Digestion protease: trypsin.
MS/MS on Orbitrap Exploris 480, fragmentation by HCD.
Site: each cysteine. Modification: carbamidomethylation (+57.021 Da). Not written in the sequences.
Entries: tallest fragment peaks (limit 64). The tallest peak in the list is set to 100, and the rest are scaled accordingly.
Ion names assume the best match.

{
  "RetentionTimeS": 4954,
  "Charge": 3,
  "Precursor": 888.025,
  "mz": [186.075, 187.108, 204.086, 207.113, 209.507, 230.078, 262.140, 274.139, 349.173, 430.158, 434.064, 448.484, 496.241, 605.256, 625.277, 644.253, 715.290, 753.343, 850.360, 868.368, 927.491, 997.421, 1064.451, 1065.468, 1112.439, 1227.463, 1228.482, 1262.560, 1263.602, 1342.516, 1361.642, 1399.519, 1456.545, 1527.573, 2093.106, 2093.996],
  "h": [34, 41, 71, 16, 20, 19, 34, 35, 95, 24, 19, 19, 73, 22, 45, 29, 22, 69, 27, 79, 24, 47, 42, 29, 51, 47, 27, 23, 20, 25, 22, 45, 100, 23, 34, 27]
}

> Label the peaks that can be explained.
y2+ +DK 262.140 | y3+ +S 349.173 | y4+ +F 496.241 | y5+ +E 625.277 | y7+ +GA 753.343 | y8+ +D 868.368 | y9+ +E 997.421 | y10+ +D 1112.439 | y11+ +D 1227.463 | y13+ +GD 1399.519 | y14+ +G 1456.545 | y15+ +A 1527.573 | b2+ +SV 187.108 | b3+ +S 274.139 | b9+ 850.360 | b11+ +VD 1064.451 | GGD internal 230.078

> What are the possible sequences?
SVSFAGADDVDAAGGDDDEDGAEFSDK
Match confidence: very high, 99%
Could also be: none in contention

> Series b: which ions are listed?
b2, b3, b9 and b11.

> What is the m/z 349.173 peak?
The ion at m/z 349.173 is y3+, corresponding to the last 3 residues (SDK), charge 1+.

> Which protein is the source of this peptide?
Eukaryotic translation initiation factor 2 subunit 2 (RvY_16734-1, A0A1D1W3U8, Ramazzottius varieornatus), residues 140 to 166.